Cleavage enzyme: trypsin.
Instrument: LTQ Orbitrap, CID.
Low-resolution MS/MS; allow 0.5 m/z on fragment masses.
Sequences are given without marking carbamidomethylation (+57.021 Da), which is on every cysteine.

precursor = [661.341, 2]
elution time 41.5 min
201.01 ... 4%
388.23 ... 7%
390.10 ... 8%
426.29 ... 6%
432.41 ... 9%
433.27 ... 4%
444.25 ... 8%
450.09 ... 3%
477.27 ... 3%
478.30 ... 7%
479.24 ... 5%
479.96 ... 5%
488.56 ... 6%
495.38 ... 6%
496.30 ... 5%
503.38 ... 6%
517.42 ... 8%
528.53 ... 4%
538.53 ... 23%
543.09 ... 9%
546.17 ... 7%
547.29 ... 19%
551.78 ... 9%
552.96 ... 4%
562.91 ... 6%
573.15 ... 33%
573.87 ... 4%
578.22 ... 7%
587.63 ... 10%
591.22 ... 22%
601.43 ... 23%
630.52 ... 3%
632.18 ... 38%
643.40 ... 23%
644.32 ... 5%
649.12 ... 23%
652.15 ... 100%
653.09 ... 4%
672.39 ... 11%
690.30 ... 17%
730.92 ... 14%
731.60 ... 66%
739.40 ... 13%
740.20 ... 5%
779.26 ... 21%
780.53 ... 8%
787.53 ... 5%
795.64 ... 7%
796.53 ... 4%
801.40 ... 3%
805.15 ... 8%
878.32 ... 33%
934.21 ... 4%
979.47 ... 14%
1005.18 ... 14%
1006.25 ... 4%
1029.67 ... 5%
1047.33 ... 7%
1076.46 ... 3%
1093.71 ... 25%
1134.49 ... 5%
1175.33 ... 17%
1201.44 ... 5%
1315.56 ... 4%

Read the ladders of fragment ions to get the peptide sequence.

Precursor (2+) at m/z 661.341: neutral mass 1320.667 Da.

Start at 19.018 (water plus a proton) and follow the y series from the C-terminus:
y(n) 388.23: +369.21 = residues not identified by this step
y(n) 517.42: +129.19 = E
y(n) 632.18: +114.76 = D
y(n) 731.60: +99.42 = V
y(n) 878.32: +146.72 = F
y(n) 979.47: +101.15 = T
y(n) 1093.71: +114.24 = N
Intact peptide (MH+) less the final y ion: 227.96 = a mass that would fit D + L/I, or E + V, or M + P, or N + N

Stepping through the b ions from the N-terminus, beginning from a proton (1.007):
b(n) 444.25: +443.24 = residues not identified by this step
b(n) 591.22: +146.97 = F
b(n) 690.30: +99.08 = V
b(n) 805.15: +114.85 = D
b(n) 934.21: +129.06 = E
b(n) 1047.33: +113.12 = L/I
b(n) 1175.33: +128.00 = K/Q
What remains between the final b ion and the whole peptide (MH+, less water)? 128.33 = K/Q

Combined: [227.96 Da]NTFVDEL(K/Q)(K/Q). These steps give only the mass of each gap. Leu and Ile weigh the same, so both are written L.

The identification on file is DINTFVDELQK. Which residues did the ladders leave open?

- DI: calculated 228.111, observed 227.96
The whole peptide comes to 1320.656 Da, against 1320.667 measured.

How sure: very strong
Fragment annotation: 652.15 [prec-H2O 2+], 731.60 [y6], 632.18 [y5], 573.15 [b5-H2O], 878.32 [y7], 1093.71 [y9], 591.22 [b5], 547.29 [y9 2+], 690.30 [b6], 1175.33 [b10], 979.47 [y8], 672.39 [b6-H2O], 444.25 [b4], 517.42 [y4], 805.15 [b7], 1047.33 [b9], 388.23 [y3], 426.29 [b4-H2O], 934.21 [b8], 201.01 [a2], 1076.46 [y9-NH3]